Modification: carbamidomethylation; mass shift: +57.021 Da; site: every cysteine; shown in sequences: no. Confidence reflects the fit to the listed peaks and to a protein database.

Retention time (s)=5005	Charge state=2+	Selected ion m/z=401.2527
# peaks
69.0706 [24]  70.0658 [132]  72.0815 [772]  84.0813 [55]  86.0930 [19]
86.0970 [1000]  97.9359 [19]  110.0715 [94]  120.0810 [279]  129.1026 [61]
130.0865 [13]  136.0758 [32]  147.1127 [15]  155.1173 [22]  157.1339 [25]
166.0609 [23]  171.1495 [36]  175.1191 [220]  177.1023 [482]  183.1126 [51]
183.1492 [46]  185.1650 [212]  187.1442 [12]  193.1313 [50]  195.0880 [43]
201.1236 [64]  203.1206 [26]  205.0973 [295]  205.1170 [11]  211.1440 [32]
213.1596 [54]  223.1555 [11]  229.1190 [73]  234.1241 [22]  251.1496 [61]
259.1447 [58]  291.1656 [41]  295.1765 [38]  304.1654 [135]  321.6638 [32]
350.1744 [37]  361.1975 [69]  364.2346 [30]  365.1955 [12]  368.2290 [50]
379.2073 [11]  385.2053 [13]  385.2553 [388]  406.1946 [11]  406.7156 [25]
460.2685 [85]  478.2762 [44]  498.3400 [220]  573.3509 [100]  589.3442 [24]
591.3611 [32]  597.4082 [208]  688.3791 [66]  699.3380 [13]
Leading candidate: GFVIPIR, 0.75
Annotated peaks: 70.0658 [imm(P)] | 72.0815 [imm(V)] | 86.0970 [imm(L/I)] | 120.0810 [imm(F)] | 175.1191 [y1] | 177.1023 [a2] | 183.1492 [int. IP-CO] | 185.1650 [int. VI-CO] | 205.0973 [b2] | 211.1440 [int. IP] | 213.1596 [int. VI] | 304.1654 [b3] | 368.2290 [y3-NH3] | 385.2553 [y3] | 498.3400 [y4] | 597.4082 [y5]

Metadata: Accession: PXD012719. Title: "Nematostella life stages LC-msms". Taxon: Nematostella vectensis. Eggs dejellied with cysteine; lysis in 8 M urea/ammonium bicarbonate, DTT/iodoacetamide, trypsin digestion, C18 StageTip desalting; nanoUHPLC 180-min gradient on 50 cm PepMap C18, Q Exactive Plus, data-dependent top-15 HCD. enzyme=trypsin. Ions fragmented via HCD.